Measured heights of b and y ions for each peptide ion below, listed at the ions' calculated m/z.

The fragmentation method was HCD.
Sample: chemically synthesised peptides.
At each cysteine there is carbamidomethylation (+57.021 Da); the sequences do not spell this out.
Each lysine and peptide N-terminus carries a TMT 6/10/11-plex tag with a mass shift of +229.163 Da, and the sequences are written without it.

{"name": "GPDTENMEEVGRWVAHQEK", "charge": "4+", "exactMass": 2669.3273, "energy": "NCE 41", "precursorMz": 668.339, "mz": [287.192,376.276,385.722,499.271,505.318,600.319,633.377,670.375,719.909,729.362,770.436,772.864,784.431,841.473,843.405,848.952,865.904,914.472,950.957,974.445,1232.530], "ab": [20.00,98.00,21.00,100.00,73.00,41.99,75.00,16.00,14.00,56.01,17.00,22.00,20.00,14.00,52.98,27.00,12.00,10.00,18.99,10.00,6.00], "label": ["b1","y1","y4^2","b3","y2","b4","y3","y9^2","y10^2","b5","y4","b12^2","y11^2","y5","b6","y12^2","b13^2","y13^2","b15^2","b7","b9"]}

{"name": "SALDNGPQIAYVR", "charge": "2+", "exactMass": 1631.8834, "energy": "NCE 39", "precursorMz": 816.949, "mz": [175.119,274.187,317.202,388.239,437.251,452.256,501.323,508.288,616.350,621.372,730.393,787.415,846.483,884.468,903.505,1012.526,1017.548,1125.610,1132.575,1196.647,1245.659,1316.696,1458.779], "ab": [100.00,14.82,77.78,77.78,16.05,2.47,41.97,20.98,98.78,8.64,29.64,46.92,8.64,2.47,16.05,19.75,49.39,4.94,7.41,4.94,3.70,3.70,9.88], "label": ["y1","y2","b1","b2","y3","y8^2","b3","y4","b4","y5","b5","b6","y7","b7","y8","b8","y9","b9","y10","b10","y11","y12","b12"]}

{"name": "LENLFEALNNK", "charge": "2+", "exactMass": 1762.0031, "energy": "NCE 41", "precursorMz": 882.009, "mz": [343.254,376.276,472.297,490.319,586.340,604.362,699.424,717.446,788.483,846.492,917.525,975.535,1046.572,1064.594,1159.656,1177.678,1273.699,1291.721,1387.742,1420.763], "ab": [54.00,37.01,73.00,36.01,100.00,41.99,64.01,25.00,30.00,38.99,16.00,62.01,37.99,15.00,11.00,6.00,6.00,4.00,3.00,4.00], "label": ["b1","y1","b2","y2","b3","y3","b4","y4","y5","b5","y6","b6","b7","y7","b8","y8","b9","y9","b10","y10"]}

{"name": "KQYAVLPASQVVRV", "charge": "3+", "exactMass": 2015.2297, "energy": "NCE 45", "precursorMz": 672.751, "mz": [274.187,358.247,373.256,439.779,472.324,475.297,524.831,581.373,600.383,629.900,665.418,687.415,708.934,715.487,758.452,772.964,855.505,878.550,949.587,968.589,1048.656,1067.657,1138.694,1161.740,1301.758], "ab": [13.00,14.00,8.00,49.00,6.00,100.00,75.98,68.99,3.00,3.00,12.00,6.00,5.00,6.00,14.00,3.00,39.99,7.00,11.00,18.01,9.00,6.00,8.00,6.00,4.00], "label": ["y2","b2^2","y3","b3^2","y4","b4^2","b5^2","b6^2","y5","b7^2","b8^2","y6","b9^2","b2","y7","b10^2","y8","b3","b4","y9","b5","y10","y11","b6","y12"]}

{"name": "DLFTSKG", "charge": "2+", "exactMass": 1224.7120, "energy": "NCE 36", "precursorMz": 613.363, "mz": [345.197,433.297,458.281,520.329,575.847,605.350,621.377,706.397,768.445,793.429,881.529], "ab": [100.00,25.00,62.99,37.01,15.00,66.02,66.99,29.00,60.01,17.00,83.98], "label": ["b1","y2","b2","y3","b6^2","b3","y4","b4","y5","b5","y6"]}

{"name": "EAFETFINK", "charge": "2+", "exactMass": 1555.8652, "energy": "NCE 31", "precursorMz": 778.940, "mz": [359.213,376.276,430.250,490.319,577.318,603.403,706.361,750.471,807.409,851.519,954.477,980.561,1067.561,1127.630,1181.604,1198.667], "ab": [93.02,52.00,58.01,81.01,42.99,54.00,100.00,43.99,54.00,75.98,77.00,68.99,91.99,72.02,46.00,93.02], "label": ["b1","y1","b2","y2","b3","y3","b4","y4","b5","y5","b6","y6","b7","y7","b8","y8"]}